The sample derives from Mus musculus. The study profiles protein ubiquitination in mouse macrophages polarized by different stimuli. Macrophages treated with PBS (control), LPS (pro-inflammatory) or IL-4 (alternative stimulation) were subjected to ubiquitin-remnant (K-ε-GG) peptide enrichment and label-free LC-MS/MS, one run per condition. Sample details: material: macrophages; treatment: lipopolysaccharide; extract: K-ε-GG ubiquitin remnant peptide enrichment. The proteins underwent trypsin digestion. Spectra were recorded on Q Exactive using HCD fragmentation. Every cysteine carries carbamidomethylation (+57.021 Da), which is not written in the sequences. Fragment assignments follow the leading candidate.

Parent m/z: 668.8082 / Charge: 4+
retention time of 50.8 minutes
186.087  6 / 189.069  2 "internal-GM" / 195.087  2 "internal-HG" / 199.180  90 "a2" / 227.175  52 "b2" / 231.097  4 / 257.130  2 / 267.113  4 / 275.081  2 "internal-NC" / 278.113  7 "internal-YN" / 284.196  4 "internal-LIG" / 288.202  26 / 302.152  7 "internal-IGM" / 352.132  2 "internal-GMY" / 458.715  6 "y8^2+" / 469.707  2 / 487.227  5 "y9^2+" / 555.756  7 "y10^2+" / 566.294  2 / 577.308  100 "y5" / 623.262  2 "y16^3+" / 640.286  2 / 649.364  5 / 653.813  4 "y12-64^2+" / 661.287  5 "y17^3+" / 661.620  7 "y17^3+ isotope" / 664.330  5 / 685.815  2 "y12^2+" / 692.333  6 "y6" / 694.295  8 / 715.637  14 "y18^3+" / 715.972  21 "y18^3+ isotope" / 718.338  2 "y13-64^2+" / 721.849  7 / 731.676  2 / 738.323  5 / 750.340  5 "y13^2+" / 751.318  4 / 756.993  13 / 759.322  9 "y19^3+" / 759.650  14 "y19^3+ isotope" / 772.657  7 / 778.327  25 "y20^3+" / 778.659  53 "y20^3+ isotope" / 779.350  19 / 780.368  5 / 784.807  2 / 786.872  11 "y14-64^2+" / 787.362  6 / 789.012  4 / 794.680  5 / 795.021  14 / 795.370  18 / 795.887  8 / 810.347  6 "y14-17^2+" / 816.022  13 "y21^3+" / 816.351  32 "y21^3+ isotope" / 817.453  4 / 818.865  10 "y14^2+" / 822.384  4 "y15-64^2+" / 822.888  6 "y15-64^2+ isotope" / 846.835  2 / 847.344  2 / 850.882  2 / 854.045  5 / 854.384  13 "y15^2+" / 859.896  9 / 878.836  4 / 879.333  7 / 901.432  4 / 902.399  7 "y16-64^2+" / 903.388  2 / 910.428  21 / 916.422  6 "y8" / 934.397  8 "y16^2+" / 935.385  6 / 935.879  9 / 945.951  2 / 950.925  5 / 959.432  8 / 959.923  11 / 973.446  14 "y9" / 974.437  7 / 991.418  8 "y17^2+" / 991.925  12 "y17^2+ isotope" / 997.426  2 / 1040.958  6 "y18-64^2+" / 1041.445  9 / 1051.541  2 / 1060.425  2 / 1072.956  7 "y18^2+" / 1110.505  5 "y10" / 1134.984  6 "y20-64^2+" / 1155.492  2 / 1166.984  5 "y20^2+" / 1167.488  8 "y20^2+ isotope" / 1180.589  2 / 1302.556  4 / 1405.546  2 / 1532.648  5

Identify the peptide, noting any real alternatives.
ILIGMYNCAHEM(ox)LHGHSDPSFAR
How sure: secure, 99%